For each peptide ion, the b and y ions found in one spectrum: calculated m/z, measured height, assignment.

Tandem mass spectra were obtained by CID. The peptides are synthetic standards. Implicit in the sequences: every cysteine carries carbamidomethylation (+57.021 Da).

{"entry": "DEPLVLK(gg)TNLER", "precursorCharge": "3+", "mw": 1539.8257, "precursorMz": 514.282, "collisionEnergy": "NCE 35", "mzs": [667.366, 648.885, 632.336, 600.359, 554.282, 543.817, 531.289, 494.283, 455.214, 437.741, 417.246, 342.130, 245.077], "intensities": [2, 100, 3, 2, 3, 2, 1, 5, 2, 4, 2, 4, 10], "ion": ["b6", "y10++", "y5", "y9++", "b5", "y8++", "y4", "y7++", "b4", "y6++", "y3", "b3", "b2"]}

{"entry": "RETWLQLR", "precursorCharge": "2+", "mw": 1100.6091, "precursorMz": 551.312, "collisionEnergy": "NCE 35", "mzs": [945.515, 927.505, 816.473, 814.421, 715.425, 686.362, 573.278, 529.346, 416.262, 387.199, 343.685, 288.203, 286.151, 175.119], "intensities": [75, 85, 80, 100, 25, 70, 30, 100, 10, 5, 10, 10, 15, 35], "ion": ["y7", "b7", "y6", "b6", "y5", "b5", "b4", "y4", "y3", "b3", "b5++", "y2", "b2", "y1"]}

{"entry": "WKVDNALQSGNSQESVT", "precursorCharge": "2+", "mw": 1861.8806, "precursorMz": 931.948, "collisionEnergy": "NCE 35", "mzs": [1644.761, 1557.729, 1548.714, 1449.645, 1428.687, 1334.618, 1300.628, 1220.575, 1213.596, 1149.538, 1099.553, 1042.532, 1036.454, 955.500, 908.396, 872.418, 838.908, 827.441, 822.884, 821.364, 779.368, 764.342, 714.357, 650.818, 650.299, 643.320, 607.302, 563.267, 550.280, 529.277, 478.253, 435.209, 414.250, 315.182], "intensities": [2, 9, 11, 4, 17, 10, 12, 6, 22, 21, 10, 32, 51, 79, 62, 100, 5, 66, 41, 21, 24, 9, 35, 4, 6, 6, 2, 7, 2, 15, 2, 4, 10, 7], "ion": ["b15", "b14", "y15", "y14", "b13", "y13", "b12", "y12", "b11", "y11", "b10", "b9", "y10", "b8", "y9", "b16++", "y16++", "b7", "b15++", "y8", "b14++", "y7", "b6", "b12++", "y6", "b5", "b11++", "y5", "b10++", "b4", "b8++", "y4", "b3", "b2"]}

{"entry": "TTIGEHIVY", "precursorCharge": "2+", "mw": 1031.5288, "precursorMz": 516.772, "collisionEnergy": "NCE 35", "mzs": [851.462, 830.441, 752.394, 717.357, 660.335, 639.310, 531.293, 502.251, 466.248, 426.235, 415.724, 394.234, 376.701, 373.208, 316.187, 281.150, 203.103, 182.081], "intensities": [100, 48, 20, 35, 5, 3, 6, 10, 4, 28, 25, 2, 3, 2, 2, 10, 15, 38], "ion": ["b8", "y7", "b7", "y6", "y5", "b6", "y4", "b5", "y8++", "b8++", "y7++", "y3", "b7++", "b4", "b3", "y2", "b2", "y1"]}

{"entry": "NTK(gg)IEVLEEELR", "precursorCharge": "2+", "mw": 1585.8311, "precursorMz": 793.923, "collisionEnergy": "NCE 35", "mzs": [1412.727, 1371.748, 1299.643, 1170.600, 1129.610, 1041.557, 1016.526, 912.515, 887.483, 799.431, 788.415, 736.901, 700.362, 686.378, 675.331, 585.804, 571.320, 546.288, 508.767, 458.236, 417.246, 288.203], "intensities": [5, 6, 6, 5, 74, 9, 100, 17, 38, 2, 20, 56, 11, 48, 41, 1, 21, 31, 1, 24, 9, 11], "ion": ["b11", "y10", "b10", "b9", "y9", "b8", "y8", "b7", "y7", "b6", "y6", "y11++", "b5", "y10++", "y5", "b9++", "b4", "y4", "y8++", "b3", "y3", "y2"]}

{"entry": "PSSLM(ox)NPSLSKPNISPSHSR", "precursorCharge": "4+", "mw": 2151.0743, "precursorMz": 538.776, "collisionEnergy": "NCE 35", "mzs": [1030.487, 994.506, 943.455, 884.444, 833.927, 830.371, 810.926, 785.401, 783.411, 753.905, 743.339, 741.885, 705.378, 685.343, 670.327, 661.862, 659.995, 656.670, 646.286, 630.984, 628.321, 627.660, 605.320, 589.965, 583.295, 579.795, 561.804, 532.244, 502.939, 497.757, 486.242, 449.230, 441.577, 403.883, 399.210, 392.209, 385.208, 374.872, 335.667, 332.174, 292.151, 272.124, 262.151, 243.625, 200.109, 185.092, 175.119], "intensities": [4, 6, 6, 4, 1, 4, 10, 6, 3, 54, 5, 13, 34, 54, 16, 100, 5, 14, 46, 6, 19, 10, 52, 11, 99, 1, 9, 24, 46, 47, 18, 5, 9, 3, 9, 8, 10, 1, 11, 4, 33, 6, 5, 1, 3, 5, 3], "ion": ["b10", "y9", "b9", "y16++", "b16++", "b8", "y15++", "b15++", "y7", "y14++", "b7", "b14++", "y13++", "b13++", "y6", "y12++", "b19+++", "y18+++", "b6", "b18+++", "b12++", "y17+++", "y11++", "y16+++", "y5", "b11++", "y10++", "b5", "y14+++", "y9++", "y4", "y8++", "y12+++", "y11+++", "y3", "y7++", "b4", "y10+++", "y6++", "y9+++", "y5++", "b3", "y2", "y4++", "y3++", "b2", "y1"]}

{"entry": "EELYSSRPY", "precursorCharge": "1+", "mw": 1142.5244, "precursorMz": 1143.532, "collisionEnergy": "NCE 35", "mzs": [1014.489, 962.458, 885.446, 865.405, 772.362, 709.304, 622.272, 609.299, 535.240, 522.267, 435.235, 372.177], "intensities": [45, 12, 100, 65, 4, 1, 1, 3, 2, 3, 2, 2], "ion": ["y8", "b8", "y7", "b7", "y6", "b6", "b5", "y5", "b4", "y4", "y3", "b3"]}

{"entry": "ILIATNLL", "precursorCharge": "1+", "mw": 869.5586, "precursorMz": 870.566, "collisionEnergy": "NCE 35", "mzs": [757.482, 739.471, 644.398, 626.387, 531.314, 512.344, 460.277, 411.297], "intensities": [1, 100, 14, 36, 9, 5, 5, 2], "ion": ["y7", "b7", "y6", "b6", "y5", "b5", "y4", "b4"]}

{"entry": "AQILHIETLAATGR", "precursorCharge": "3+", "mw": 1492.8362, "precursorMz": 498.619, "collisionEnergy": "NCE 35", "mzs": [1019.588, 906.504, 805.457, 689.394, 647.878, 631.859, 591.336, 588.346, 581.335, 545.816, 534.793, 510.298, 475.262, 466.264, 453.756, 404.225, 403.232, 345.201, 333.188, 313.187, 294.677, 232.140, 200.103], "intensities": [6, 15, 9, 9, 41, 56, 15, 12, 32, 100, 6, 41, 85, 3, 18, 79, 12, 6, 29, 6, 6, 9, 12], "ion": ["b9", "b8", "b7", "y7", "y12++", "b12++", "y11++", "y6", "b11++", "b10++", "y10++", "b9++", "y5", "y9++", "b8++", "y4", "b7++", "y7++", "y3", "b3", "y6++", "y2", "b2"]}

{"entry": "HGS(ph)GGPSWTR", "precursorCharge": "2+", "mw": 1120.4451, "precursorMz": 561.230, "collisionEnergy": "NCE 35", "mzs": [984.393, 947.341, 927.372, 846.293, 760.374, 703.352, 660.214, 646.331, 573.182, 549.278, 492.700, 476.129, 474.174, 464.190, 462.246, 423.650, 419.107, 362.086, 276.167, 195.088, 175.119], "intensities": [17, 6, 35, 10, 100, 15, 4, 30, 2, 3, 2, 20, 2, 1, 14, 1, 2, 14, 21, 64, 4], "ion": ["y9", "b9", "y8", "b8", "y7", "y6", "b7", "y5", "b6", "y4", "y9++", "b5", "b9++", "y8++", "y3", "b8++", "b4", "b3", "y2", "b2", "y1"]}

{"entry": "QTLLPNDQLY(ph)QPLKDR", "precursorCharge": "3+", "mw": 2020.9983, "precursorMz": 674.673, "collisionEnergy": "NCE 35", "mzs": [999.466, 947.477, 896.953, 840.411, 783.869, 756.436, 735.343, 628.378, 620.808, 556.779, 500.237, 456.282, 418.241, 343.198, 314.692, 230.114], "intensities": [2, 2, 18, 30, 100, 1, 8, 4, 2, 2, 2, 1, 1, 1, 2, 1], "ion": ["y7", "y15++", "y14++", "y13++", "y12++", "y6", "y11++", "y5", "y9++", "y8++", "y7++", "b4", "y3", "b3", "y5++", "b2"]}

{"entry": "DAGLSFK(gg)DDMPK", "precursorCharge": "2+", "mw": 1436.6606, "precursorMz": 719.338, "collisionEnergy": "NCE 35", "mzs": [1291.562, 1251.604, 1194.510, 1081.498, 1063.469, 994.466, 948.442, 847.398, 833.415, 661.824, 646.285, 626.306, 605.260, 597.795, 591.277, 541.253, 532.238, 497.737, 490.233, 444.209, 417.211, 375.206, 357.177, 244.166], "intensities": [1, 3, 35, 100, 19, 48, 14, 39, 12, 21, 4, 58, 31, 19, 6, 20, 3, 4, 22, 9, 3, 18, 12, 38], "ion": ["b11", "y10", "b10", "y8", "b9", "y7", "b8", "y6", "b7", "y11++", "b11++", "y10++", "y5", "y9++", "b6", "y8++", "b9++", "y7++", "y4", "b5", "b7++", "y3", "b4", "y2"]}